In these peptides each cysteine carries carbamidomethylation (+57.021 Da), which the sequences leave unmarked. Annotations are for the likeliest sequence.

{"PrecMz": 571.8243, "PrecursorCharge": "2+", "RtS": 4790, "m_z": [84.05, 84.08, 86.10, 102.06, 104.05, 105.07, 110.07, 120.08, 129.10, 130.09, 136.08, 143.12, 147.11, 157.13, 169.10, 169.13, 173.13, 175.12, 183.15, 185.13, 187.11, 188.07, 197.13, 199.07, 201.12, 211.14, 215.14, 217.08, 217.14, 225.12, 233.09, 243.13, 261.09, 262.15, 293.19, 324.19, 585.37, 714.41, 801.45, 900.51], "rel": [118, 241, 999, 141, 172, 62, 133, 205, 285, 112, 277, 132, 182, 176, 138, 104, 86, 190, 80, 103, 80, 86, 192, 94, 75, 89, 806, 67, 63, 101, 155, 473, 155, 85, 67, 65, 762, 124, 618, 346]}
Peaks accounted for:
175.12 → y1
262.15 → y2
585.37 → y5
293.19 → y5^2+
714.41 → y6
801.45 → y7
900.51 → y8
243.13 → b2
225.12 → b2-18
324.19 → b3-18
102.06 → a1
215.14 → a2
169.10 → internal VS-18
173.13 → internal IS-28
183.15 → internal PL-28
187.11 → internal VS
199.07 → internal SE-18
201.12 → internal IS
211.14 → internal PL
217.08 → internal SE
84.05 → immonium E-18
86.10 → immonium L/I
Peptide: ELVSEPLISR (prob. 99%)
PTMs: none
Elemental formula: C50H87N13O17
Neutral mass: 1141.634 Da
Residues the ladder does not order: E1-L2, P6-I8

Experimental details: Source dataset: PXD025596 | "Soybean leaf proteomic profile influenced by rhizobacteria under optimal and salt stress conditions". The material is from Glycine max. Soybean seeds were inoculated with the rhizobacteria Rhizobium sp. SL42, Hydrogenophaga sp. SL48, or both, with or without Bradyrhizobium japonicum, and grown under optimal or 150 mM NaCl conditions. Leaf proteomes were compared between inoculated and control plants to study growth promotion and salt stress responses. Conditions of this sample: material: leaf; setting: growth chamber, vermiculite; time: 28 days after planting. Proteins were cut into peptides with trypsin. The data come from Q Exactive HF.